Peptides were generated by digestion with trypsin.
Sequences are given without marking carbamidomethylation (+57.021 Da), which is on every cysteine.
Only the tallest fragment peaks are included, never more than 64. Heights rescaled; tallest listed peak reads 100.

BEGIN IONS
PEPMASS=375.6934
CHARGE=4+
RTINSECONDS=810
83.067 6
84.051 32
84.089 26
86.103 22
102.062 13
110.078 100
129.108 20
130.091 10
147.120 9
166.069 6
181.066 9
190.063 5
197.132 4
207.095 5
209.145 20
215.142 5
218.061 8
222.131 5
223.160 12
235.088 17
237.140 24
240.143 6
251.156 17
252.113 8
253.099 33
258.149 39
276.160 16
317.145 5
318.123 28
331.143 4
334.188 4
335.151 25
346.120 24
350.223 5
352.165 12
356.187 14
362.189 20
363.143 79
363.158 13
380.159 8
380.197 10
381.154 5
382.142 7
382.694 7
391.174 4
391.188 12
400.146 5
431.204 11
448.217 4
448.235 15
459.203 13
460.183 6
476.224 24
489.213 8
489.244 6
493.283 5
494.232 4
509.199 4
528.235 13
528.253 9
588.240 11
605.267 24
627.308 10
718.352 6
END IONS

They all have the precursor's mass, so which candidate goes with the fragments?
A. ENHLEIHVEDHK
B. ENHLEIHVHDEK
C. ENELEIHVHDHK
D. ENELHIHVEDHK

Candidate B: ENHLEIHVHDEK. A count of matched b and y ions gives 5 for A, 7 for B, 0 for C and 3 for D.

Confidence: 99%
Ions assigned:
- 258.149: y2-18
- 276.160: y2
- 350.223: internal-IHV
- 352.165: internal-VHD
- 363.143: b3-18
- 380.197: internal-HLE
- 381.154: b3
- 382.694: y6^2
- 391.188: y3
- 476.224: b4-18
- 493.283: internal-HLEI
- 494.232: b4
- 528.235: y4
- 605.267: b5-18
- 627.308: y5
- 718.352: b6-18